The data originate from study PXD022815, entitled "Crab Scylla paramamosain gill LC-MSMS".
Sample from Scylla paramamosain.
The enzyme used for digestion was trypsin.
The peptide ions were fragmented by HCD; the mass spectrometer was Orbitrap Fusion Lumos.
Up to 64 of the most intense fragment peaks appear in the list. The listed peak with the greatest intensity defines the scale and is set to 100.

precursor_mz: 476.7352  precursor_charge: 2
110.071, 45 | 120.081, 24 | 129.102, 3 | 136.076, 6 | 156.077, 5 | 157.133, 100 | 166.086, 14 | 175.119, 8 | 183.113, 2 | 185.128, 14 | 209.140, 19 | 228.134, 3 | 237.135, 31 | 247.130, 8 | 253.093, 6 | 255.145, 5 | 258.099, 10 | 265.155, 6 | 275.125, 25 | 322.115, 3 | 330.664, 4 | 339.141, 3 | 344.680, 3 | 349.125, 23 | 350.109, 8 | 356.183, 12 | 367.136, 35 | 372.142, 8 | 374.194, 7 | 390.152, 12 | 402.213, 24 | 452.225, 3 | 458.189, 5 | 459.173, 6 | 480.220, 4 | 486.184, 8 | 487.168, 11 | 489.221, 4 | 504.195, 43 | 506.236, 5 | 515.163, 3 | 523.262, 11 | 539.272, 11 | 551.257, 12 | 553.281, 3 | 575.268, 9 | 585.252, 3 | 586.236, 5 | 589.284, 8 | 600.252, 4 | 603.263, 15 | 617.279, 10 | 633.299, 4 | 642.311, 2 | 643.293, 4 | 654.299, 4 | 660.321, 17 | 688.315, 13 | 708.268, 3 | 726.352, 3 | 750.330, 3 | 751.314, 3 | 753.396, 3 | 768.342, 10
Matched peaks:
166.086 → y1
265.155 → y2
402.213 → y3
539.272 → y4
654.299 → y5
768.342 → y6
185.128 → b2
551.257 → b5
688.315 → b6
750.330 → y6-H2O
751.314 → y6-NH3
157.133 → a2
523.262 → a5
660.321 → a6
367.136 → internal-NDH
374.194 → internal-HHV
390.152 → internal-DHH
480.220 → internal-LNDH
489.221 → internal-DHHV
504.195 → internal-NDHH
110.071 → H immonium
120.081 → F immonium
Proposed peptides: {"ALNDHHVF": "confident"}
Mods: none | Chemical formula: C43H61N13O12 | Theoretical neutral mass: 951.4563 Da | Precursor error: -0.4 ppm | Bonds covered: 6 of 7 | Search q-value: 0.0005 | Precursor neutral mass: 951.456 Da | Peptide ends: one end was not made by the enzyme | Residues whose order the peaks leave open: A1-L2